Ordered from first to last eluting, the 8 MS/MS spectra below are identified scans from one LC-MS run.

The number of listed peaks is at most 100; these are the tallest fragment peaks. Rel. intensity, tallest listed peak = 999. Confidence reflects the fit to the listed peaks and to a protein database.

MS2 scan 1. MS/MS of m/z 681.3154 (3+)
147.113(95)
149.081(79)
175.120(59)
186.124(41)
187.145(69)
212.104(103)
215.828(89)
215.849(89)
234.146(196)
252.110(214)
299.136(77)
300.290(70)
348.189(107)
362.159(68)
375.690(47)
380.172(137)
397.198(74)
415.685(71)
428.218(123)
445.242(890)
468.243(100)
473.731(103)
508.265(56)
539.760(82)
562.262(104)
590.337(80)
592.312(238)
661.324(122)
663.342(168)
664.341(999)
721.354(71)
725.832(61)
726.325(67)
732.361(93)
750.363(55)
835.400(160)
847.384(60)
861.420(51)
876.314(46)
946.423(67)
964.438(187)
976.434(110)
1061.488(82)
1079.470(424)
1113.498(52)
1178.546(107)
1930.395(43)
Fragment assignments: y1 147.113, internal PN 212.104, y2 234.146, b2 252.110, internal PNS 299.136, y3 348.189, b3-H2O 362.159, b6++ 375.690, b3 380.172, y4-NH3 428.218, y4 445.242, b8-NH3++ 473.731, b4 508.265, b9++ 539.760, y5 592.312, y6 721.354, b12++ 725.832, b6-H2O 732.361, b6 750.363, y7 835.400, b7-NH3 847.384, y8-H2O 946.423, y8 964.438, b9-NH3 1061.488, y9 1079.470, y10 1178.546
Candidate: HNQKQNNVDENEFPNSK
Estimated confidence: very high, 99%

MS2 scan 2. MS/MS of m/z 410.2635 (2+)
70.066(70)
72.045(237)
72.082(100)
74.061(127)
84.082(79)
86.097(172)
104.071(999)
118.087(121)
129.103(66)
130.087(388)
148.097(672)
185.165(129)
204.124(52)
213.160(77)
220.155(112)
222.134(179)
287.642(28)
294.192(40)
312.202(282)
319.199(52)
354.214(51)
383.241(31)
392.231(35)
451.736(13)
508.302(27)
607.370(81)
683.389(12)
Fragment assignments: immonium P 70.066, immonium V 72.082, immonium L/I 86.097, a2 185.165, b2 213.160, y4 508.302, y5 607.370
Candidate: VIVVPHR
Estimated confidence: high, 90%

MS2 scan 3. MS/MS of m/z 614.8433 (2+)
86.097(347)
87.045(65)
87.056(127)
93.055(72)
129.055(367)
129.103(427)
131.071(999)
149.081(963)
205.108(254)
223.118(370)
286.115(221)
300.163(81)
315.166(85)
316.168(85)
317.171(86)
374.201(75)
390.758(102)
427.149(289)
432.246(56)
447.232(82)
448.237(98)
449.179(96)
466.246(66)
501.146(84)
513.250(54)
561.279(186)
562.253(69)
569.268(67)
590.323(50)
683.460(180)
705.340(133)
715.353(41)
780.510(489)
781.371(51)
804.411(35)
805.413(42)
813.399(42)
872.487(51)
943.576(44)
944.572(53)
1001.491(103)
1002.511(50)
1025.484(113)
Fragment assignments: immonium L/I 86.097, a1 87.056, b3 286.115, y7++ 390.758, b4 449.179, y6 683.460, y7 780.510, b8 813.399, y8 943.576, y8 M+1 944.572
Candidate: NGNYPPVAIKR
Estimated confidence: high, 90%

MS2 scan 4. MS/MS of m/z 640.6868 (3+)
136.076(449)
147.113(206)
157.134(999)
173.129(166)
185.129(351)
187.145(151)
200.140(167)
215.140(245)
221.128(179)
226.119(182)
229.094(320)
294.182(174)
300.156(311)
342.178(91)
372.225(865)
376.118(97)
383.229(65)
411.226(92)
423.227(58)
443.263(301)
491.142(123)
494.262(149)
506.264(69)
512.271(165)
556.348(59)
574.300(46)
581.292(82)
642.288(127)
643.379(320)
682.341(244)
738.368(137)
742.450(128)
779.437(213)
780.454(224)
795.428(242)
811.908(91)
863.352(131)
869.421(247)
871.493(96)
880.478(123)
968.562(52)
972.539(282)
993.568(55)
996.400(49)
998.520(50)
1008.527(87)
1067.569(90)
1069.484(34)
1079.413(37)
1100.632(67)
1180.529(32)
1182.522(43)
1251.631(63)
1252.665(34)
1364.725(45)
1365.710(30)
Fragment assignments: y1 147.113, b2 229.094, y2 294.182, b3 342.178, y3 423.227, y4 494.262, y5 581.292, y6 682.341, y7 795.428, y9 1008.527, y12 1364.725
Candidate: NNLTIIDKNVLTSAEFK
Estimated confidence: very high, 99%

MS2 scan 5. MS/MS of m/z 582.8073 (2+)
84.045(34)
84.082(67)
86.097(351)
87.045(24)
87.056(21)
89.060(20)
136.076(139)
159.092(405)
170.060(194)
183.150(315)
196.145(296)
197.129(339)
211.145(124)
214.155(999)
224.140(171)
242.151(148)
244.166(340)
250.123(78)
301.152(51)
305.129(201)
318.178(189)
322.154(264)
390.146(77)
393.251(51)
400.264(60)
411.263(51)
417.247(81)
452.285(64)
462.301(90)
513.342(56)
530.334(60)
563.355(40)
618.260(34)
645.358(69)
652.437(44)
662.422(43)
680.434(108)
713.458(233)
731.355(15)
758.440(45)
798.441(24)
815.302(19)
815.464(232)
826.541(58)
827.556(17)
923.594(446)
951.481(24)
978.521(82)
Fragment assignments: immonium K-NH3 84.082, immonium L/I 86.097, immonium N 87.056, immonium Y 136.076, immonium W 159.092, y3-NH3 301.152, y3 318.178, a2 322.154, y4 417.247, y5 530.334, y6 645.358, y7 758.440, y8-NH3 798.441, y8 815.464, y9 978.521
Candidate: WYGLDLVNGK
Estimated confidence: very high, 99%
Probable second peptide in the scan: QIPISIIGVPK/2 at m/z 582.87, with b2 242.151, y2 244.166, b4 452.285, y5 513.342, y7 713.458, y8 826.541, y9 923.594

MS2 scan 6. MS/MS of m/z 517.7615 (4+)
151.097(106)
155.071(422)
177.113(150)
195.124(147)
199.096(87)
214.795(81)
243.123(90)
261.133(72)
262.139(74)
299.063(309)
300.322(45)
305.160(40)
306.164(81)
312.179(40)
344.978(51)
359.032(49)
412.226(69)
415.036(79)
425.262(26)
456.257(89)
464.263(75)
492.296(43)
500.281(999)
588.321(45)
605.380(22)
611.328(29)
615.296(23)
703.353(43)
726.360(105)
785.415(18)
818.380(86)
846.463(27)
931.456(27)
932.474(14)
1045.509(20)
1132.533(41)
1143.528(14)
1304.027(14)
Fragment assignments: b5++ 306.164, y2 312.179, y3 425.262, b4 464.263, y4 588.321, b5 611.328, y10++ 615.296, y5 703.353, b6 726.360, y6 818.380, y7 931.456, y8 1045.509, y9 1132.533
Candidate: HVINFDLPSNIDDYIHR
Estimated confidence: very high, 99%

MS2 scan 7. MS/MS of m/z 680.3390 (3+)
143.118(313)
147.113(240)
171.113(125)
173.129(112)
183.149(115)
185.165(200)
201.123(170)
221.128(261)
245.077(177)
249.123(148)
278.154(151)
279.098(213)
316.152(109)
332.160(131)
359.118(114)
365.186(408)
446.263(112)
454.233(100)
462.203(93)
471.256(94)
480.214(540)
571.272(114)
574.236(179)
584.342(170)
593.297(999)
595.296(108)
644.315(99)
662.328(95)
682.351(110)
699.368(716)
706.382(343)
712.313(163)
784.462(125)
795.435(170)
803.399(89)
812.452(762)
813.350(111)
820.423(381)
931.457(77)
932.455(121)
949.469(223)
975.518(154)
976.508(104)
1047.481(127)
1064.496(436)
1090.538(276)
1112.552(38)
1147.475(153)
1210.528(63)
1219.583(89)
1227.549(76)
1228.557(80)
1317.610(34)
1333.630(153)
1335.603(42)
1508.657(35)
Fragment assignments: y1 147.113, internal DE 245.077, y2 278.154, internal YD 279.098, internal IDS 316.152, internal DEN 359.118, y3 365.186, b4-NH3 454.233, y4-H2O 462.203, b4 471.256, y4 480.214, b5 584.342, y5 593.297, b6 699.368, y6 706.382, a7 784.462, y7-NH3 803.399, b7 812.452, y7 820.423, y8-H2O 931.457, y8 949.469, b8 975.518, y9 1064.496, b9 1090.538, y10-NH3 1210.528, b10 1219.583, y10 1227.549, y10 M+1 1228.557, b11 1333.630
Candidate: KIDNLDLYDENIIDSMK
Estimated confidence: very high, 99%

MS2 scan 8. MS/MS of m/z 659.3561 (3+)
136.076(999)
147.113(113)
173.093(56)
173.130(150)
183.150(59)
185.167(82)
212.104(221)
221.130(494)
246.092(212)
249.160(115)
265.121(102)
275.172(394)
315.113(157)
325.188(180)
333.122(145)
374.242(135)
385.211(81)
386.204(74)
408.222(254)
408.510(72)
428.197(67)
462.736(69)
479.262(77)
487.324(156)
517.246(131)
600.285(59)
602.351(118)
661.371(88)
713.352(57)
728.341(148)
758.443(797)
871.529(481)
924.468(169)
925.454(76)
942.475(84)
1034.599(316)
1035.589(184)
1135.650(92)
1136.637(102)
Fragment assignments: immonium Y 136.076, y1 147.113, internal PN 212.104, b2 246.092, internal TY 265.121, y3 275.172, b3-H2O 315.113, internal PNL 325.188, b3 333.122, y4 374.242, internal LVGD 385.211, internal NSIA 386.204, b4-H2O 428.197, y5 487.324, b5 517.246, y6 602.351, b7 728.341, y8 758.443, y9 871.529, b9-H2O 924.468, b9-NH3 925.454, b9 942.475, y10 1034.599, y11 1135.650
Candidate: MNSIAPNLTYLVGDLVGAK
Estimated confidence: very high, 99%

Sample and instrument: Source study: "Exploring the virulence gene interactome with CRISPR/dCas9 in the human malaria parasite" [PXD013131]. Species sampled: Plasmodium falciparum 3D7. The sample: strain: 3D7. Enzyme used for proteolysis: trypsin. Precursors were fragmented using HCD; instrument: Q Exactive HF-X.